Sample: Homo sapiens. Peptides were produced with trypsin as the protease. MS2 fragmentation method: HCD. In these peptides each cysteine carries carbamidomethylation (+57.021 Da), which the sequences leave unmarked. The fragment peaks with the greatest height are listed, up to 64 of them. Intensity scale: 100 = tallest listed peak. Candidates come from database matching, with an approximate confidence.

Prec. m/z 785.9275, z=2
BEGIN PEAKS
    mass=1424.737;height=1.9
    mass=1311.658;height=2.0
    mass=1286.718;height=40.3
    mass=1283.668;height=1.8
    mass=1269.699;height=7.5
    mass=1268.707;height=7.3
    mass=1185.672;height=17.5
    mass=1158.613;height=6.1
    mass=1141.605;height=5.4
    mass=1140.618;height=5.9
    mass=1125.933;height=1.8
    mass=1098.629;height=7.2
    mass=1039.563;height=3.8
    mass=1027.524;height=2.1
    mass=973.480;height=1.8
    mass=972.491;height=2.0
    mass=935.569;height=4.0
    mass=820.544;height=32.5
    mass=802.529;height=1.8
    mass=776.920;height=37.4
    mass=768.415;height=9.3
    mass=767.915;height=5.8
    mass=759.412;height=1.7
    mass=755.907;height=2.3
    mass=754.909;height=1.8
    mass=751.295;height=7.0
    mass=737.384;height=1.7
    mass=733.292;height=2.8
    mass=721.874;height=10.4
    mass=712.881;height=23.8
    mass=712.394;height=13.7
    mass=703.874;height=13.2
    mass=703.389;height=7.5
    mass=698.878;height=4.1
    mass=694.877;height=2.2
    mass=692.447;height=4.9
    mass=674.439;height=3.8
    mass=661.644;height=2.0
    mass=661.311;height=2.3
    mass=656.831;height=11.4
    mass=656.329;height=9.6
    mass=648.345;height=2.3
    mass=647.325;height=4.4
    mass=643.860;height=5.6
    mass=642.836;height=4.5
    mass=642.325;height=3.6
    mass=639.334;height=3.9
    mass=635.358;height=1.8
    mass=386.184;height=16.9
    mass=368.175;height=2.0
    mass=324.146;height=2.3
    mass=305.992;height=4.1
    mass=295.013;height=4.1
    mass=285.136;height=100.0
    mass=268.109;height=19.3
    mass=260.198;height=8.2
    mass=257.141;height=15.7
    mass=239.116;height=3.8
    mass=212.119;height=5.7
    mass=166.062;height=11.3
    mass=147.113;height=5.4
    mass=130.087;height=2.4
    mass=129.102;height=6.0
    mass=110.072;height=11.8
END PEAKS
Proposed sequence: FHTSYDKRYIIK
Confidence: 99%
Precursor error: +6.4 ppm | Bonds covered: 9 of 11 | From protein: Phosphatidylinositol 5-phosphate 4-kinase type-2 alpha (PIP4K2A, P48426) | Species: Homo sapiens | Precursor neutral mass: 1569.840 Da
Interpreted peaks: [(147.11, "y(1) +K"), (260.20, "y(2) +I"), (692.45, "y(5) +RYI"), (820.54, "y(6) +K"), (935.57, "y(7) +D"), (1098.63, "y(8) +Y"), (1185.67, "y(9) +S"), (1286.72, "y(10) +T"), (643.86, "y(10)^2+"), (712.39, "y(11)^2+ +H"), (285.14, "b(2) +FH"), (386.18, "b(3) +T"), (1311.66, "b(10)"), (656.33, "b(10)^2+"), (1424.74, "b(11) +I"), (712.88, "b(11)^2+"), (129.10, "y(1)-H2O"), (130.09, "y(1)-NH3"), (1268.71, "y(10)-H2O"), (1269.70, "y(10)-NH3"), (703.39, "y(11)-H2O^2+"), (368.18, "b(3)-H2O"), (733.29, "b(6)-H2O"), (647.33, "b(10)-H2O^2+"), (703.87, "b(11)-H2O^2+"), (257.14, "a(2)"), (776.92, "parent-H2O^2+"), (239.12, "int HT"), (110.07, "immonium H"), (656.83, "b(10)^2+ M+1")]